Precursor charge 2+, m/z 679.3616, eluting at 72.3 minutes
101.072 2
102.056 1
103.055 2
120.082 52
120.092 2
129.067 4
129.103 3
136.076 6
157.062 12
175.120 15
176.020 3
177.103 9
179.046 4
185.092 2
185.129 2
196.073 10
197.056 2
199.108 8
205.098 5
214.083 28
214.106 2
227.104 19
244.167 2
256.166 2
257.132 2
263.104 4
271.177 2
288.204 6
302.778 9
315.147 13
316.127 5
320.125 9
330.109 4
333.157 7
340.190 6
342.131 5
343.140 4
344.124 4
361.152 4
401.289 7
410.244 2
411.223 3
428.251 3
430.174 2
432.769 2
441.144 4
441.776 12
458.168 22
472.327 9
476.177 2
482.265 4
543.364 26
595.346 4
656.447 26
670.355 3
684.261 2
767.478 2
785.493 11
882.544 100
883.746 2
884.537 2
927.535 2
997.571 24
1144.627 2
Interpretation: [+27.9949]-QGFDPEIAALIR, 0.70; else anything else, 0.30
Assignments: 101.072 -> imm Q, 102.056 -> imm E, 120.082 -> imm F, 129.067 -> a1, 157.062 -> b1, 175.120 -> y1, 177.103 -> int. GF-28, 185.129 -> int. IA, 196.073 -> b2-18, 197.056 -> b2-17, 199.108 -> int. PE-28, 205.098 -> int. GF, 214.083 -> b2, 227.104 -> int. PE, 256.166 -> int. IAA, 263.104 -> int. FD, 271.177 -> y2-17, 288.204 -> y2, 320.125 -> int. GFD, 333.157 -> a3, 340.190 -> int. PEI, 342.131 -> int. DPE, 343.140 -> b3-18, 344.124 -> b3-17, 361.152 -> b3, 401.289 -> y3, 411.223 -> int. PEIA, 432.769 -> y8-18^2+, 441.776 -> y8^2+, 458.168 -> b4-18, 472.327 -> y4, 476.177 -> b4, 482.265 -> int. PEIAA, 543.364 -> y5, 595.346 -> int. PEIAAL, 656.447 -> y6, 670.355 -> p-18^2+, 684.261 -> b6-18, 767.478 -> y7-18, 785.493 -> y7, 882.544 -> y8, 997.571 -> y9

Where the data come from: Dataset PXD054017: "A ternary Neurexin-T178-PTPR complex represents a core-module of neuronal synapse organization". Organisms in this study: Mus musculus and Rattus norvegicus. Enzymatic digestion was performed using trypsin. Method used for fragmentation: HCD.